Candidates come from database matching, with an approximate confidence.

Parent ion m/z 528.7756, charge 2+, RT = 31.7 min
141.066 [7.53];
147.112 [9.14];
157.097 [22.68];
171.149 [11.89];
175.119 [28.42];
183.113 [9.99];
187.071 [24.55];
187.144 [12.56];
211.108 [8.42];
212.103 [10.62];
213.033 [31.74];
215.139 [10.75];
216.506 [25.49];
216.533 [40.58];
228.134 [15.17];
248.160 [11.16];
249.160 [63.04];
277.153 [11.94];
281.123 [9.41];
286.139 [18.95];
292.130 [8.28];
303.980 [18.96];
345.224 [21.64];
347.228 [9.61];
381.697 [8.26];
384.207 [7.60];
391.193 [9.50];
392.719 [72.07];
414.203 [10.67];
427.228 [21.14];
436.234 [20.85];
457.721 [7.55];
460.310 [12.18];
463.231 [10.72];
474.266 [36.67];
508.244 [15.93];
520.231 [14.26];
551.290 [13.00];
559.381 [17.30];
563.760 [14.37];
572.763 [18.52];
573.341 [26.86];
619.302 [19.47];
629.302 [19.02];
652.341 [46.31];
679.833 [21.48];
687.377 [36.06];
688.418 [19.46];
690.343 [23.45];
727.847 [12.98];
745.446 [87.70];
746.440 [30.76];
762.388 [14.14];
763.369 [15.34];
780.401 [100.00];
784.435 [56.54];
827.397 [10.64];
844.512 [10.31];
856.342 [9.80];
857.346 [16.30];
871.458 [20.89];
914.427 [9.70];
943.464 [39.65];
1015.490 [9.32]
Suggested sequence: IYQTNYVR
Conf.: 0.98
Could also be: nothing close
Monoisotopic mass: 1055.5400 Da | Share of listed intensity explained: 25% | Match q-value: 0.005 | Protein: LHFPL tetraspan subfamily member 3 protein (lhfpl3, Q6DHB5) | Protein positions: 10-17 | Neutral mass: 1055.537 Da
Peak assignments: 175.12 (y1) | 249.16 (a2) | 277.15 (b2) | 381.70 (y6-H2O^2) | 463.23 (y7-H2O^2) | 551.29 (y4) | 652.34 (y5) | 762.39 (y6-H2O) | 763.37 (y6-NH3) | 780.40 (y6) | 943.46 (y7)
Looks chimeric with: ADSPNVEGIR, 2+, precursor 529.27. Ions: 187.07 (b2) | 345.22 (y3) | 474.27 (y4) | 687.38 (y6) | 784.44 (y7) | 871.46 (y8)

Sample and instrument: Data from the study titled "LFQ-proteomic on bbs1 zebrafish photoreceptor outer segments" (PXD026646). This sample is of Danio rerio origin. Recorded for this sample: material: photoreceptor outer segments (retina); genotype: bbs1 knockout; time: adult, 5 months; extract: sucrose gradient enriched outer segments. The peptides come from proteins digested with trypsin. Instrument: Q Exactive HF (fragmentation by HCD).